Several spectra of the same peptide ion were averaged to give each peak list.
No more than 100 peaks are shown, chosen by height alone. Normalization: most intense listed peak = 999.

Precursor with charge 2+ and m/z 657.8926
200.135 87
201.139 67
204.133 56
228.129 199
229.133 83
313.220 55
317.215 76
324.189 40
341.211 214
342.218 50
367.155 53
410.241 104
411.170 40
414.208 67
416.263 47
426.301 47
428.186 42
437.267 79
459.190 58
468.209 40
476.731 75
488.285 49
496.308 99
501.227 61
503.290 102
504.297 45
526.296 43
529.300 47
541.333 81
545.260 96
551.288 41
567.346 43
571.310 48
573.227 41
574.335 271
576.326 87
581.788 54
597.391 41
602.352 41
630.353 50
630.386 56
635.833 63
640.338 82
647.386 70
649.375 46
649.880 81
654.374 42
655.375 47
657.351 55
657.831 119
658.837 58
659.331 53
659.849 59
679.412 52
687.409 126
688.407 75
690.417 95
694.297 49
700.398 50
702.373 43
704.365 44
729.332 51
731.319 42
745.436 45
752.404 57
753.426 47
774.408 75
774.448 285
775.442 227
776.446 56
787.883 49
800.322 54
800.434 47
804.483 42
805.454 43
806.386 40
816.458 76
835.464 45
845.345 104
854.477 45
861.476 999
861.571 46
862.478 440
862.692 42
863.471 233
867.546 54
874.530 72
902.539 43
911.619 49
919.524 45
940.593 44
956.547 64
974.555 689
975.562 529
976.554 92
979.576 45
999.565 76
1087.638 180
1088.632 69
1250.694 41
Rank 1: INILSSLAWIGK
Reliability: firm
Molecular formula: C62H103N15O16; Calculated monoisotopic mass: 1313.7707 Da; Backbone bonds with an ion: 9 of 11; Order not fixed by the main ion series: I1-N2, G11-K12
Peak annotations:
204.133,y2+
317.215,y3+
503.290,y4+
574.335,y5+
687.409,y6+
774.448,y7+
861.476,y8+
974.555,y9+
1087.638,y10+
228.129,b2+
341.211,b3+
541.333,b5+
956.547,y9-H2O+
324.189,b3-NH3+
437.267,b4-NH3+
200.135,a2+
313.220,a3+
649.375,p-NH3++
342.218,b3+ M+1
504.297,y4+ M+1
688.407,y6+ M+1
775.442,y7+ M+1
776.446,y7+ M+2
862.478,y8+ M+1
863.471,y8+ M+2
975.562,y9+ M+1
976.554,y9+ M+2
1088.632,y10+ M+1

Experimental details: Taxon: Zea mays. The fragments were produced by CID.